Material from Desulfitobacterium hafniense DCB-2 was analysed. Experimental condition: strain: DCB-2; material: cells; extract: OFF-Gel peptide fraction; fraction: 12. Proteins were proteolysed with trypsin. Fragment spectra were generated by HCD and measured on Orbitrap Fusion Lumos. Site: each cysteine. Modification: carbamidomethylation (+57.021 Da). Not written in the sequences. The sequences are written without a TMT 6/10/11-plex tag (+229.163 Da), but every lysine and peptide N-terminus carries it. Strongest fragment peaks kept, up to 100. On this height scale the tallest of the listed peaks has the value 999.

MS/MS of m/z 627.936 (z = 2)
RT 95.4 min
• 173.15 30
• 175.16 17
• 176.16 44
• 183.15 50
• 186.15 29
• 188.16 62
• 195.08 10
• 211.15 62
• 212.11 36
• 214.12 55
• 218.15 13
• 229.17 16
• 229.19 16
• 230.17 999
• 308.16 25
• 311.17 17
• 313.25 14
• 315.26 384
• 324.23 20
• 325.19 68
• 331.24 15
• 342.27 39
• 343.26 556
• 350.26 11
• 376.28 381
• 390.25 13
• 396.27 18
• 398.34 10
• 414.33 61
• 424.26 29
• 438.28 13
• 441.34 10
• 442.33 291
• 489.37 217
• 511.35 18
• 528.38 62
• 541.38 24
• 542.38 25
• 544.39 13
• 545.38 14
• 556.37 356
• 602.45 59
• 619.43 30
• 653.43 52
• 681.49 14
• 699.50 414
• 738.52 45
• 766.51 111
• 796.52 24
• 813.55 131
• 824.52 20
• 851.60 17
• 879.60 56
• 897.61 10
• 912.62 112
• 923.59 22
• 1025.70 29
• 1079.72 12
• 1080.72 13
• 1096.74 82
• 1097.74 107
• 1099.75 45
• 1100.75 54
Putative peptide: IVNPLIK
Match probability: 99%
Modified residues: only the fixed ones; Chemical formula: C54[13C]8H109N11[15N]2O13; Monoisotopic mass: 1253.8477 Da; Explained intensity: 84%; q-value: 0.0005; Protein's organism: Desulfitobacterium hafniense; Observed mass: 1253.857 Da
Peaks accounted for:
  376.28 y1 +K
  489.37 y2 +I
  602.45 y3 +L
  699.50 y4 +P
  350.26 y4^2
  813.55 y5 +N
  912.62 y6 +V
  343.26 b1 +I
  442.33 b2 +V
  556.37 b3 +N
  653.43 b4 +P
  766.51 b5 +L
  879.60 b6 +I
  681.49 y4-18
  796.52 y5-17
  315.26 a1
  414.33 a2
  528.38 a3
  738.52 a5
  851.60 a6
  619.43 precursor-17^2
  183.15 internal-PL-28
  211.15 internal-PL
  212.11 internal-NP
  214.12 internal-VN
  311.17 internal-VNP
  324.23 internal-PLI
  325.19 internal-NPL
  424.26 internal-VNPL
  438.28 internal-NPLI
  230.17 intact tag